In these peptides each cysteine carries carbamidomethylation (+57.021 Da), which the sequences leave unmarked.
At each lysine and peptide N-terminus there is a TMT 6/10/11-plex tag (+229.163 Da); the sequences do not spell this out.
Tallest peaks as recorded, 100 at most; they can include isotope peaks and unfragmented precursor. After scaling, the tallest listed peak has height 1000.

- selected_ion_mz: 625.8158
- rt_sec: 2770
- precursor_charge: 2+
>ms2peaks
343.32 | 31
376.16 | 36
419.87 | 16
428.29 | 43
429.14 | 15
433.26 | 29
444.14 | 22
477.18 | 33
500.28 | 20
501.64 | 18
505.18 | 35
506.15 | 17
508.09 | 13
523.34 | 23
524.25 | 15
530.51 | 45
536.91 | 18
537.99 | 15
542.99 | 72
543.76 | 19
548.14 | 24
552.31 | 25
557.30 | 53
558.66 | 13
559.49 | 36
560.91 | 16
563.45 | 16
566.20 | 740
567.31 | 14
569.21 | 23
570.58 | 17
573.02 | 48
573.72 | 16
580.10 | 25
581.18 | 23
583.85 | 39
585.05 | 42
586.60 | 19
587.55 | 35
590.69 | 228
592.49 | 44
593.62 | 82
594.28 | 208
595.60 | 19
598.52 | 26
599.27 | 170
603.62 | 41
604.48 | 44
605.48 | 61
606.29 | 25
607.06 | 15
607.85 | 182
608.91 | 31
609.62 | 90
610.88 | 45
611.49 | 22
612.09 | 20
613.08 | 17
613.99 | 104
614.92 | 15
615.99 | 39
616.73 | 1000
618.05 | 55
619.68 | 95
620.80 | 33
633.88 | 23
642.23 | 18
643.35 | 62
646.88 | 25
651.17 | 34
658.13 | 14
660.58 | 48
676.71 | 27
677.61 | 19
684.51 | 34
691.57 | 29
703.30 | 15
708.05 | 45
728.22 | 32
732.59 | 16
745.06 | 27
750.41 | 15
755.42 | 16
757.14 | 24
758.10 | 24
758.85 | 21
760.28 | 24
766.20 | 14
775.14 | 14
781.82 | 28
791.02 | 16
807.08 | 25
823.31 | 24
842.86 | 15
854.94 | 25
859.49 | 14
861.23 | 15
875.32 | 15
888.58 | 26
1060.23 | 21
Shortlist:
#1 LTVGQCDGAT | 99%
Formula: C48[13C]4H88N13[15N]O19S; Monoisotopic mass: 1249.6175 Da; Precursor mass error: -0.4 ppm; Share of listed intensity explained: 21%; Bonds covered: 3 of 9; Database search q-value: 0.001; Protein match: Alpha-2,8-sialyltransferase 8B (St8sia2, O35696); Taxon: Mus musculus
Marked peaks: precursor-H2O++ = 616.73 | y5-H2O = 505.18 | y6 = 651.17 | b1 = 343.32 | b6 = 888.58

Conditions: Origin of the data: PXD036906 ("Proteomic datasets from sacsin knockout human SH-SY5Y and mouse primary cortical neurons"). organism=Mus musculus. Digestion of the proteins employed trypsin. Fragmentation: CID. Low-resolution MS/MS; allow 0.5 m/z on fragment masses.